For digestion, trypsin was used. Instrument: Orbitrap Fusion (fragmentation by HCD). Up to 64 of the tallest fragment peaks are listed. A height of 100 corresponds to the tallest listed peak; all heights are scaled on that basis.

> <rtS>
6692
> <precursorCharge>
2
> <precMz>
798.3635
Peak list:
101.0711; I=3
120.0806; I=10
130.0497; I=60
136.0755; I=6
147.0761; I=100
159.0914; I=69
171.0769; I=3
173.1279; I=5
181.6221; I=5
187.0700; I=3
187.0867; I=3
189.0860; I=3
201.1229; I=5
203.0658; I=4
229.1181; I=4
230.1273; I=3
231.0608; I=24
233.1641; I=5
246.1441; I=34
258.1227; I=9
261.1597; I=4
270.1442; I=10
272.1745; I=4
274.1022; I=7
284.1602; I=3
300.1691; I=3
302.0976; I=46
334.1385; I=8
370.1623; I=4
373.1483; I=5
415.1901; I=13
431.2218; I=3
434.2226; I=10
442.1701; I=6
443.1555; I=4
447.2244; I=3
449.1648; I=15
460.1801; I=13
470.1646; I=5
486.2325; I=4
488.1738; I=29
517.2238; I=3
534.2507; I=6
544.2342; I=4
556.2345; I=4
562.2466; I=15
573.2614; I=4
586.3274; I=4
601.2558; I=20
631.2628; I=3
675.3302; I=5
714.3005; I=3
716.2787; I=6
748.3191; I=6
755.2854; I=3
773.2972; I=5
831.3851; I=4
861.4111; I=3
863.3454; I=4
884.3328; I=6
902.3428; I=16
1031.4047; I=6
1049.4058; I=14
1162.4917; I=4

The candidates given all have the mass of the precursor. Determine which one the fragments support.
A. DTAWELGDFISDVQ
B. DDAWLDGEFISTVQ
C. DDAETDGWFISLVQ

B, DDAWLDGEFISTVQ.

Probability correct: 99%
What each peak is: Imm-Q 101.07, Imm-F 120.08, y1-NH3 130.05, y1 147.08, Imm-W 159.09, int(ST-H2O) 171.08, int(IS-CO) 173.13, int(DA) 187.07, int(ST) 189.09, int(IS) 201.12, a2 203.07, y2-NH3 229.12, int(AW-CO) 230.13, b2 231.06, int(FI-CO) 233.16, y2 246.14, int(AW) 258.12, int(FI) 261.16, int(WL-CO) 272.17, a3 274.10, int(WL) 300.17, b3 302.10, int(GEF) 334.14, int(DAW) 373.15, y4 434.22, int(DGEF) 449.16, a4 460.18, b4-H2O 470.16, int(DAWL) 486.23, b4 488.17, a5 573.26, b5 601.26, b6 716.28, b7-H2O 755.29, b7 773.30, b8-H2O 884.33, b8 902.34, b9-H2O 1031.40, b9 1049.41, b10 1162.49